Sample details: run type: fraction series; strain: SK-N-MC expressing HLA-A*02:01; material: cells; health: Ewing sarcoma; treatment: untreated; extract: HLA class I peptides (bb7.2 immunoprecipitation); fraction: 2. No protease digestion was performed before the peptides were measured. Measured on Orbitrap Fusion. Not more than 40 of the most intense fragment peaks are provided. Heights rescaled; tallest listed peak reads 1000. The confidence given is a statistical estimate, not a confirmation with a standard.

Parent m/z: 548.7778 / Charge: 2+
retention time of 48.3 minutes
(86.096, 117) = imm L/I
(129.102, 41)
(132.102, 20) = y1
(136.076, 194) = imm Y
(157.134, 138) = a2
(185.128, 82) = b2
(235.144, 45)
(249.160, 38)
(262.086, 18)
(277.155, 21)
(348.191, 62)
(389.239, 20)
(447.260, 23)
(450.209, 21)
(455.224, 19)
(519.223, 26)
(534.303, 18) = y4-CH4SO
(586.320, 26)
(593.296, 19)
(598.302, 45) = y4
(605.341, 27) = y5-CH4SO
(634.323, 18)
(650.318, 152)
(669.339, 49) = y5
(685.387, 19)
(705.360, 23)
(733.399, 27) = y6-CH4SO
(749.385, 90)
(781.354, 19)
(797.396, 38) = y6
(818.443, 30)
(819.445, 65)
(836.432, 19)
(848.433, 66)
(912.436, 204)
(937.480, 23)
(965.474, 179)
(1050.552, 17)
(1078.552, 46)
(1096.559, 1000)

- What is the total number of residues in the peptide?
  A total of 9 residues.

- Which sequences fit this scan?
  ALDQAYM(ox)RI (prob. 0.99)
Probable second peptide in the scan: ALYVGGM(ox)KEI [z=2] - b3 348.191, y3 389.239, b4 447.260, y5 593.296, y6 650.318, y7 749.385, b8 836.432, b9 965.474